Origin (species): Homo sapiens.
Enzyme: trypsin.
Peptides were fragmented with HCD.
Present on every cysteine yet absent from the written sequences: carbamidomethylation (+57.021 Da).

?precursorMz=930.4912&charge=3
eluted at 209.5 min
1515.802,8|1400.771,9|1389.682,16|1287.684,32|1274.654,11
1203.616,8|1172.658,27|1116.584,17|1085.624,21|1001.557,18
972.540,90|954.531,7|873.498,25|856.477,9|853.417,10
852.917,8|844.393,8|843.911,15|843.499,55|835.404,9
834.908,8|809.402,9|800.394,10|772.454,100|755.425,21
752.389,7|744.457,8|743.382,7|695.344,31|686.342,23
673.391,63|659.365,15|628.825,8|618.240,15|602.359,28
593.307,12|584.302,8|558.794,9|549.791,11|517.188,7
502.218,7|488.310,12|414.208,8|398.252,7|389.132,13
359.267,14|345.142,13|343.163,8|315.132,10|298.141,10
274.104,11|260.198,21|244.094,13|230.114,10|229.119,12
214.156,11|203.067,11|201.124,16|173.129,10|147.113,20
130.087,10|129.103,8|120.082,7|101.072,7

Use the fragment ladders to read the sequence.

Precursor m/z = 930.4912, charge = 3+, neutral mass = 2788.452 Da.

In the y series, reading runs from the C-terminus and begins at water plus a proton (19.018):
y1 147.113: +128.095 = K
y2 260.198: +113.085 = L/I
y3 359.267: +99.069 = V
y4 488.310: +129.043 = E
y5 602.359: +114.049 = N
y6 673.391: +71.032 = A
y8 843.499: +170.108 = a gap, perhaps A + V, or G + L/I
y9 972.540: +129.041 = E
y10 1085.624: +113.084 = L/I
y11 1172.658: +87.034 = S
y12 1287.684: +115.026 = D
y13 1400.771: +113.087 = L/I
y14 1515.802: +115.031 = D
Remaining mass between the last y ion and MH+: 1273.66 = a stretch of undetermined residues

Stepping through the b ions from the N-terminus, beginning from a proton (1.007):
b ion 398.252: +397.245 = a stretch of undetermined residues
b ion 659.365: +261.113 = a gap, perhaps F + N
b ion 772.454: +113.089 = L/I
b ion 873.498: +101.044 = T
b ion 1001.557: +128.059 = Q
b ion 1116.584: +115.027 = D
b ion 1203.616: +87.032 = S
b ion 1274.654: +71.038 = A
b ion 1389.682: +115.028 = D

Combined: [397.245 Da][261.113 Da]LTQDSADLDSLE[170.108 Da]ANEVLK. These steps give only the mass of each gap. Each L may be isoleucine.

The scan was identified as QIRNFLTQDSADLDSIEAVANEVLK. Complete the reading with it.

The gap of 397.245 is QIR, calculated 397.244.
The gap of 261.113 is NF, calculated 261.111.
The gap of 170.108 is AV, calculated 170.106.
Calculated mass 2788.424 Da; observed 2788.452 Da.

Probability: 0.99
What each peak is:
772.45,b6
972.54,y9
673.39,y6
843.50,y8
1287.68,y12
695.34,b12^2
602.36,y5
1172.66,y11
873.50,b7
686.34,b12-H2O^2
1085.62,y10
260.20,y2
755.43,b6-NH3
147.11,y1
1001.56,b8
1116.58,b9
1389.68,b12
201.12,internal SI
659.37,b5
843.91,b15-H2O^2
359.27,y3
244.09,internal QD
389.13,internal DSAD
345.14,internal TQD
229.12,internal DL
593.31,b10-H2O^2
488.31,y4
203.07,internal DS
1274.65,b11
214.16,a2
549.79,b9-H2O^2
274.10,internal DSA
173.13,internal SI-CO
853.42,b15^2 isotope
130.09,y1-NH3
230.11,internal TQ
315.13,internal ANE
800.39,b14-H2O^2
856.48,b7-NH3
558.79,b9^2
1400.77,y13
809.40,b14^2
343.16,internal NEV
1203.62,b10
628.83,b11-H2O^2
1515.80,y14
852.92,b15^2
744.46,a6
129.10,y1-H2O
101.07,a1
398.25,b3
954.53,y9-H2O
120.08,Imm-F